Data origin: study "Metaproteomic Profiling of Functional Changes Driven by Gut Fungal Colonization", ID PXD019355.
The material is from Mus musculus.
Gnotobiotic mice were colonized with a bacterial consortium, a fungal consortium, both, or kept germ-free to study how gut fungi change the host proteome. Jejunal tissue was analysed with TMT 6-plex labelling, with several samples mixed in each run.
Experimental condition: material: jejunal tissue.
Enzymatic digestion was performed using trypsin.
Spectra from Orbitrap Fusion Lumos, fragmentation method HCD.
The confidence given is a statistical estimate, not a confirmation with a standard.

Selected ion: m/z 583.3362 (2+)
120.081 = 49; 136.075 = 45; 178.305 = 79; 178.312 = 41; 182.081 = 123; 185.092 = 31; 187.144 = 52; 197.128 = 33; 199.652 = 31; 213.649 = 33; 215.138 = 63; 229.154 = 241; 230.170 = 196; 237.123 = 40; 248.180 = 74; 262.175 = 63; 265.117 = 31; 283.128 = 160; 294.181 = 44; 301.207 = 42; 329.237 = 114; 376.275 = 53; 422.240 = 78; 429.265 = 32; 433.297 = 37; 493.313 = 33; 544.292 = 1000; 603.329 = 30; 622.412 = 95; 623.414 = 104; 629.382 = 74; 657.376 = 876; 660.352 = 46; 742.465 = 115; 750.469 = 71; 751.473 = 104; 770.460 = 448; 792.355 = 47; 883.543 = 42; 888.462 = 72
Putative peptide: [TMT6plex]-AGADIIITY
Conf.: confident
Modifications: a TMT 6/10/11-plex tag on the N-terminus | Calculated mass: 1164.6593 Da | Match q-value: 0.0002 | Species: Mus musculus | Specificity: one end was not made by the enzyme | Residues the ladder does not order: G2-A3
Assigned peaks:
120.081 = 49 <?>; 136.075 = 45 <immonium Y>; 178.305 = 79 <?>; 178.312 = 41 <?>; 182.081 = 123 <y1>; 185.092 = 31 <?>; 187.144 = 52 <internal-IT-CO>; 197.128 = 33 <internal-IT-H2O>; 199.652 = 31 <?>; 213.649 = 33 <?>; 215.138 = 63 <internal-IT>; 229.154 = 241 <?>; 230.170 = 196 <whole tag>; 237.123 = 40 <?>; 248.180 = 74 <?>; 262.175 = 63 <?>; 265.117 = 31 <y2-H2O>; 283.128 = 160 <y2>; 294.181 = 44 <?>; 301.207 = 42 <b1>; 329.237 = 114 <?>; 376.275 = 53 <?>; 422.240 = 78 <?>; 429.265 = 32 <b3>; 433.297 = 37 <?>; 493.313 = 33 <?>; 544.292 = 1000 <b4>; 603.329 = 30 <?>; 622.412 = 95 <?>; 623.414 = 104 <?>; 629.382 = 74 <a5>; 657.376 = 876 <b5>; 660.352 = 46 <?>; 742.465 = 115 <a6>; 750.469 = 71 <?>; 751.473 = 104 <?>; 770.460 = 448 <b6>; 792.355 = 47 <?>; 883.543 = 42 <b7>; 888.462 = 72 <?>